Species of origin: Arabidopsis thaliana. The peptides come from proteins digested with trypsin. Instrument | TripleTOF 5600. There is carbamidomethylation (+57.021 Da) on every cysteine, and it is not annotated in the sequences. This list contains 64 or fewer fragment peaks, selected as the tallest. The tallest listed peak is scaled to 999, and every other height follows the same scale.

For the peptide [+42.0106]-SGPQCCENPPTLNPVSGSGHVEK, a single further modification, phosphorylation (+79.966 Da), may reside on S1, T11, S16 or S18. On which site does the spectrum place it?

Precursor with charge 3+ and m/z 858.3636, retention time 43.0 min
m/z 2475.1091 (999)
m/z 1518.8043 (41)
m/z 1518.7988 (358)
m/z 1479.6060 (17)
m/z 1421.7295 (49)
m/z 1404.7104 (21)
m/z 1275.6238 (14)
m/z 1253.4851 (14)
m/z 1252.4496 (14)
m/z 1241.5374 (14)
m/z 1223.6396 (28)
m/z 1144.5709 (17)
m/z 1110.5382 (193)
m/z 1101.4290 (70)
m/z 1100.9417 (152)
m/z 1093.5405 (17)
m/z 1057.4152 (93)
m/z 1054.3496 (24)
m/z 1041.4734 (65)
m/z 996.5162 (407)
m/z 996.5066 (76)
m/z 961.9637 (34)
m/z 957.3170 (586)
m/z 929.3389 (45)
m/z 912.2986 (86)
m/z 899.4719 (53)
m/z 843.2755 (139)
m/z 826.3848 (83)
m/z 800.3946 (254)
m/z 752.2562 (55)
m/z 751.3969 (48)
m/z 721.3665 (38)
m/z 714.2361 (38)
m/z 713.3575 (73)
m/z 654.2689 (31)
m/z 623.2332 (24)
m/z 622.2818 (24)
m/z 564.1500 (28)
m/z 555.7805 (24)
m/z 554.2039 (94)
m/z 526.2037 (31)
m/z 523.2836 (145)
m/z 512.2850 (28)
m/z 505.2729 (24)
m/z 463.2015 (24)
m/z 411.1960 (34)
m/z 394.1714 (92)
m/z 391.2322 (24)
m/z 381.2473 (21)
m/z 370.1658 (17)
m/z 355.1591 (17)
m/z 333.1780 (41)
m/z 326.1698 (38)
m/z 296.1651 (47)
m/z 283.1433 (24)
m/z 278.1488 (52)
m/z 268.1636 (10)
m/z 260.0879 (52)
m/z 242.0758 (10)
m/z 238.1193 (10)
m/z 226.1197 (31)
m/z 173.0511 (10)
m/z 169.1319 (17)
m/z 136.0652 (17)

The modification is assigned to S1: [+42.0106]-S[+79.9663]GPQCCENPPTLNPVSGSGHVEK. The fragment evidence, y19 2+ at 1041.4734, y14 at 1421.7295 and y15 at 1518.7988, agrees with S1 but not with T11. y8 at 800.3946, y11 at 1110.5382 and y15 at 1518.7988 can be matched with the modification on S1, but not with it on S16. Putting the modification on S1 matches y8 at 800.3946, y11 at 1110.5382 and y15 at 1518.7988; putting it on S18 does not.

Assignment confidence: confident, 99%
Fragment annotation: internal PQ 226.1197 | b4-H3PO4 394.1714 | y4 512.2850 | b5-H3PO4 554.2039 | y11 2+ 555.7805 | y7 713.3575 | b6-H3PO4 714.2361 | y15-NH3 2+ 751.3969 | y8 800.3946 | b7-H3PO4 843.2755 | y9 899.4719 | b8-H3PO4 957.3170 | y10 996.5066 | y19 2+ 1041.4734 | y11-NH3 1093.5405 | y11 1110.5382 | y12 1223.6396 | b11-H3PO4 1252.4496 | y14-NH3 1404.7104 | y14 1421.7295 | b13-H3PO4 1479.6060 | y15 1518.7988